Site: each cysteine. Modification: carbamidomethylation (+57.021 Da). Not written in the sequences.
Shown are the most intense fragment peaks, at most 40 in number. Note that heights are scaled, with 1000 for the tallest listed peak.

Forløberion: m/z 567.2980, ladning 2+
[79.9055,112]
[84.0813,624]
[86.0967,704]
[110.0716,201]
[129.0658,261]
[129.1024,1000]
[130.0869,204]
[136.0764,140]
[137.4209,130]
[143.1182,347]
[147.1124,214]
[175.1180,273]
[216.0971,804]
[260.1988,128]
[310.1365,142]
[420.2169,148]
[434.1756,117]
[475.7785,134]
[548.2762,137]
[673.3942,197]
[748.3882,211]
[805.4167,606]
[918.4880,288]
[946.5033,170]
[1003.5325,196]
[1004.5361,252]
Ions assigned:
y1 +R: 175.1180
y4 +TGS: 420.2169
y5 +Q: 548.2762
y7 +SL: 748.3882
y8 +G: 805.4167
y9 +L: 918.4880
b2 +TN: 216.0971
immonium L/I: 86.0967
Putative peptide: TNLGSLQTGSR (firm, 99%)
Modified residues: none
Molecular formula: C45H80N16O18
Calculated monoisotopic mass: 1132.5836 Da
Error: -1.9 ppm
Share of listed intensity explained: 41%
Bonds covered: 6 of 10

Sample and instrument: The sample material stems from Aspergillus brasiliensis CBS 101740. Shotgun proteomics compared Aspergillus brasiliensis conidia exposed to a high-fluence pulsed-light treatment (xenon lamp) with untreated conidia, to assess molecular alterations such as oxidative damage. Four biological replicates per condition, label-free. Experimental condition: strain: CBS 101740; material: conidia; treatment: pulsed light; dose: 1.24 J/cm2. Cleavage enzyme: trypsin. Note that the instrument was Q Exactive HF.